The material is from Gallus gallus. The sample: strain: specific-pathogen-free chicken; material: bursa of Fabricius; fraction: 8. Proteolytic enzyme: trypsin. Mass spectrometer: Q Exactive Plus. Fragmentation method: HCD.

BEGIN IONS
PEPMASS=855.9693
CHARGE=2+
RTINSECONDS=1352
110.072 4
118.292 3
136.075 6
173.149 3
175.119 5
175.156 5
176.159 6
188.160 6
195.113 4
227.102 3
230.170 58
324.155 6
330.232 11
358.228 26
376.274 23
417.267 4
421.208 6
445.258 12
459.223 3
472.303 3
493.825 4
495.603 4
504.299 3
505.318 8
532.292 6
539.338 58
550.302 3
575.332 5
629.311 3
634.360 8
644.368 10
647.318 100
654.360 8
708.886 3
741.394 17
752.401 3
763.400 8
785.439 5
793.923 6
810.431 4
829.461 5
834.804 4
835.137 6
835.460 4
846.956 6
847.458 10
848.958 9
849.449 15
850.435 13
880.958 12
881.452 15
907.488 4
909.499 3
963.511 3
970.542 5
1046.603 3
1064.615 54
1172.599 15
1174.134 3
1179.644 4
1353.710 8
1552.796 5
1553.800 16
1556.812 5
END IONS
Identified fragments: imm. Y (136.075) | intact tag (230.170) | a1 (330.232) | b1 (358.228) | y1 (376.274) | a2 (417.267) | b2 (445.258) | a3 (504.299) | b3 (532.292) | y2 (539.338) | b4-H2O (629.311) | b4 (647.318) | y3 (654.360) | y4 (741.394) | precursor-H2O++ (846.956) | precursor-NH3++ (847.458) | b7 (970.542) | y7-H2O (1046.603) | y7 (1064.615) | b9 (1172.599) | y8 (1179.644) | y10 (1353.710)
Call: (+229.16)-QSSDPLLSDYK(+229.16) (prob. 99%)
PTMs: a TMT 6/10/11-plex tag on the N-terminus and a TMT 6/10/11-plex tag on K11 | Molecular formula: C70[13C]8H125N15[15N]2O25 | Explained intensity: 64% | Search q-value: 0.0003